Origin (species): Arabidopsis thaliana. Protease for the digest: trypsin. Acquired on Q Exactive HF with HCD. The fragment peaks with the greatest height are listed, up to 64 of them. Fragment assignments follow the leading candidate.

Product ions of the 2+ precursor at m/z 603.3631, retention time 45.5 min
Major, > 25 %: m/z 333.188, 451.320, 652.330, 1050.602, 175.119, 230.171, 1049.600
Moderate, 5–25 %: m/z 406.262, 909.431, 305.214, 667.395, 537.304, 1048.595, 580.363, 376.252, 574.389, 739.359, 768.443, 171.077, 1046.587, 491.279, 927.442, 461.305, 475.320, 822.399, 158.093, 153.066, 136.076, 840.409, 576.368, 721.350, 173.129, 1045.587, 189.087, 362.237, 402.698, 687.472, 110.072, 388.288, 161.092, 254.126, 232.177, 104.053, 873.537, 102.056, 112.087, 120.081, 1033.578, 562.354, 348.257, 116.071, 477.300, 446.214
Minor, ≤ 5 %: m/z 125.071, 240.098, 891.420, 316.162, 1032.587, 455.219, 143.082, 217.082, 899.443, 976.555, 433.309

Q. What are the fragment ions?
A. 112.087 is immonium R-NH3, 158.093 is y1-NH3, 175.119 is y1, 305.214 is tag ion, 316.162 is y3-NH3, 333.188 is y3, 362.237 is b1, 433.309 is a2, 461.305 is b2, 574.389 is b3, 687.472 is b4, 873.537 is b6

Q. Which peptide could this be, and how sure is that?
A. [TMTpro]-GVLLADGTR (prob. 99%)
Another precursor seems to contribute: [TMTpro]-TMDSTSLTSEK[TMTpro]/3 at m/z 603.33, with 451.320 is y1, 537.304 is b2, 580.363 is y2, 652.330 is b3, 667.395 is y3, 739.359 is b4, 768.443 is y4, 840.409 is b5, 927.442 is b6